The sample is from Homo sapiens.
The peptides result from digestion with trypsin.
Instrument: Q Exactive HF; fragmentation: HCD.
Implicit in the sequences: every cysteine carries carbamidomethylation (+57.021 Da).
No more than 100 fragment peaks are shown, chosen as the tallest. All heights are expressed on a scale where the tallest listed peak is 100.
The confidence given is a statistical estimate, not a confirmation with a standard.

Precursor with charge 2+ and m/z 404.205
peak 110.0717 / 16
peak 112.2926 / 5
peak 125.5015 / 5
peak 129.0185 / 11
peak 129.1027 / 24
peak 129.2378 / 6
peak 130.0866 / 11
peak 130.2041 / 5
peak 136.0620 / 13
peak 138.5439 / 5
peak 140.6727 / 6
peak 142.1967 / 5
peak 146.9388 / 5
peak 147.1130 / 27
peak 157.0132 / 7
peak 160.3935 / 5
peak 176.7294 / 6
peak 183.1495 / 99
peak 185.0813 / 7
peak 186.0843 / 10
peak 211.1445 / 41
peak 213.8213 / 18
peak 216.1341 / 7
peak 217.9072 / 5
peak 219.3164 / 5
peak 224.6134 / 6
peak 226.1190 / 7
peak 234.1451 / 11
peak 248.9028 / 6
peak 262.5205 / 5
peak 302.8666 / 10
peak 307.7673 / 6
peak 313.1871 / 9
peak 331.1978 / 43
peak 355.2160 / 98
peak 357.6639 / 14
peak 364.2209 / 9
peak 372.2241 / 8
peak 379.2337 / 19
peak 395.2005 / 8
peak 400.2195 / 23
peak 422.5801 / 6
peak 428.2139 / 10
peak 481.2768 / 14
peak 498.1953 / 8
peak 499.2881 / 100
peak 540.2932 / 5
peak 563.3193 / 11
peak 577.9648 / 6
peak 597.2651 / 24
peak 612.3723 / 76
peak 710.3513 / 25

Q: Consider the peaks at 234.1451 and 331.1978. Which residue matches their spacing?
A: The match is proline (P): gap 97.0527, residue mass 97.0528.

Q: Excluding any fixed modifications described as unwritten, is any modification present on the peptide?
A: Yes. To be listed: phosphorylation on S4.

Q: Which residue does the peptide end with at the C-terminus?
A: Lysine (K)

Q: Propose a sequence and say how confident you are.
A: PLVS(ph)PSK
Est. probability: 99%
Next best: none in contention

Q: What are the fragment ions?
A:
  147.11 y1
  234.15 y2
  331.20 y3
  498.20 y4
  597.27 y5
  710.35 y6
  211.14 b2
  129.10 y1-H2O
  130.09 y1-NH3
  216.13 y2-H2O
  313.19 y3-H2O
  400.22 y4-H3PO4
  499.29 y5-H3PO4
  612.37 y6-H3PO4
  379.23 b4-H3PO4
  563.32 b6-H3PO4
  183.15 a2
  355.22 p-H3PO4 2+
  395.20 p-H2O 2+